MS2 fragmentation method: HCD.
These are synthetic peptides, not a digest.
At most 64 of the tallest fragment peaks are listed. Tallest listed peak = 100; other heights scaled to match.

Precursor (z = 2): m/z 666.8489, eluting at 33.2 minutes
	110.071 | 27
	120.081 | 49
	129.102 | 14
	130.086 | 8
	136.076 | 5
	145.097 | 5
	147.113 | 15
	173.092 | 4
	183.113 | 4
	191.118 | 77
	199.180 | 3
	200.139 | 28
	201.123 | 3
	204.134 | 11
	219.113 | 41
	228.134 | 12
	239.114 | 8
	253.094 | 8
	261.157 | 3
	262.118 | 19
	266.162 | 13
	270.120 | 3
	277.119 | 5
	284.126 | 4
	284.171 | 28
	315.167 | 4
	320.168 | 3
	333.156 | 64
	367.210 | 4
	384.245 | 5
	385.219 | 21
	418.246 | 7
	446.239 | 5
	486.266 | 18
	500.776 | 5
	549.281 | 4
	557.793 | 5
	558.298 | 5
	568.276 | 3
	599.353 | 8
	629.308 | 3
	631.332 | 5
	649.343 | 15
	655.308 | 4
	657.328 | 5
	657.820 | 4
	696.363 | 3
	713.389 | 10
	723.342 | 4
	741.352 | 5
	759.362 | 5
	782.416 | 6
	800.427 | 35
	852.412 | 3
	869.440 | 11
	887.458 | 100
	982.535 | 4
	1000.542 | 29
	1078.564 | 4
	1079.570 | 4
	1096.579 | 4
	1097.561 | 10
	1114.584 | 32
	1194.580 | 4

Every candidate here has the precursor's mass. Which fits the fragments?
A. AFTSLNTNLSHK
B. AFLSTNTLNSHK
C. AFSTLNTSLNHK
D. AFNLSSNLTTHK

D.

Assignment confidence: 0.99
Peak annotations:
ion	m/z
y1 +K	147.113
y2 +H	284.171
y3 +T	385.219
y4 +T	486.266
y5 +L	599.353
y6 +N	713.389
y7 +S	800.427
y8 +S	887.458
y9 +L	1000.542
y9 2+	500.776
y10 +N	1114.584
y10 2+	557.793
y11 2+ +F	631.332
b2 +AF	219.113
b3 +N	333.156
b4 +L	446.239
y1-H2O	129.102
y1-NH3	130.086
y2-H2O	266.162
y3-H2O	367.210
y6-NH3	696.363
y7-H2O	782.416
y8-H2O	869.440
y9-H2O	982.535
y10-H2O	1096.579
y10-NH3	1097.561
y10-NH3 2+	549.281
a2	191.118
a4	418.246
internal-LS-H2O	183.113
internal-NL-CO	200.139
internal-LS	201.123
internal-NL	228.134
internal-TH	239.114
internal-FN	262.118
internal-NLS	315.167
immonium H	110.071
immonium F	120.081
y10 2+ isotope	558.298